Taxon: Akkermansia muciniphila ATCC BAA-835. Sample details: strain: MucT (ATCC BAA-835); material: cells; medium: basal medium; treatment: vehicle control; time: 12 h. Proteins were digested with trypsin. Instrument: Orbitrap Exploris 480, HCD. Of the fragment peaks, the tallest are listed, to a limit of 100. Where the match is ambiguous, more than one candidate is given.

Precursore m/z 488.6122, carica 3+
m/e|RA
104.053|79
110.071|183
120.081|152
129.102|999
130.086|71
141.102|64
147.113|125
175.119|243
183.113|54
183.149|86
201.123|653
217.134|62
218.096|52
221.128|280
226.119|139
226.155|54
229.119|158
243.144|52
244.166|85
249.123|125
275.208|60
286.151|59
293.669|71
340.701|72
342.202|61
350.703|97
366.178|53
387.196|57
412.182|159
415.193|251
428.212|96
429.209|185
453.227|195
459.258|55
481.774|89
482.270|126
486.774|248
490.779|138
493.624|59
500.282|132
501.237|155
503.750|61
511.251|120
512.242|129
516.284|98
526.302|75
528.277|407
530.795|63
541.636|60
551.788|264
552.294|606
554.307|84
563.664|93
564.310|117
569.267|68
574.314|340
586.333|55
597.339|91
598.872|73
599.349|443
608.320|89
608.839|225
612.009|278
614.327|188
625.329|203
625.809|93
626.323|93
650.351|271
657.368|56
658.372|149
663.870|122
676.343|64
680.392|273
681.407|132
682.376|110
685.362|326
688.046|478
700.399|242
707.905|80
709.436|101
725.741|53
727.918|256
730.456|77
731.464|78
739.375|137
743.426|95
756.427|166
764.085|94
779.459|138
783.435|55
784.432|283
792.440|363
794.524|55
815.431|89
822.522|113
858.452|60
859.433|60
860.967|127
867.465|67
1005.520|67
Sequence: TRENLAVKVFMR
Estimated probability: 99%
Share of listed intensity explained: 19% | Bonds covered: 8 of 11 | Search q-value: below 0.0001 | Protein match: Bifunctional purine biosynthesis protein PurH (purH, B2URE6) | Residues: 169-180 | Neutral mass: 1462.815 Da | Residues whose order the peaks leave open: T1-E3, F10-M11
Assignments: 104.05: M immonium, 120.08: F immonium, 175.12: y1, 340.70: y5 2+, 387.20: b3, 453.23: y3, 501.24: b4, 530.80: y9-NH3 2+, 552.29: y4, 586.33: a5, 614.33: b5, 657.37: a6, 680.39: y5, 685.36: b6, 779.46: y6, 784.43: b7